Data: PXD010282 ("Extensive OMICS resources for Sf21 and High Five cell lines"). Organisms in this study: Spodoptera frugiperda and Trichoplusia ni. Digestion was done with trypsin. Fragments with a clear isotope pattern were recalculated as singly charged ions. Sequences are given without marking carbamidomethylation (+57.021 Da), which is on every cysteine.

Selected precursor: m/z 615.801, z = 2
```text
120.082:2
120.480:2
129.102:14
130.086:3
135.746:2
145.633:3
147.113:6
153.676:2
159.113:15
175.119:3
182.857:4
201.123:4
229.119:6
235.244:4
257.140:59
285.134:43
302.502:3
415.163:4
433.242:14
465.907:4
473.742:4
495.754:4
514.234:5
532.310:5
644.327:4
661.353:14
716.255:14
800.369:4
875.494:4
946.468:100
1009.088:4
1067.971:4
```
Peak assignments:
- 147.113: y1+
- 433.242: y4+
- 532.310: y5+
- 946.468: y9+
- 473.742: y9++
- 285.134: b2+
- 129.102: y1-H2O+
- 130.086: y1-NH3+
- 201.123: y2-NH3+
- 257.140: a2+
- 415.163: internal PDAM
- 514.234: internal PDAMV
- 120.082: immonium F
Top candidate: HFPDAMVSQAK
Certainty: probable
Other contenders: -
Modifications: none
Theoretical neutral mass: 1229.5863 Da
Matched intensity: 73%
Backbone bonds with an ion: 4 of 10
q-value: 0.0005
Stretches of unproven order: H1-F2, P3-M6, S8-A10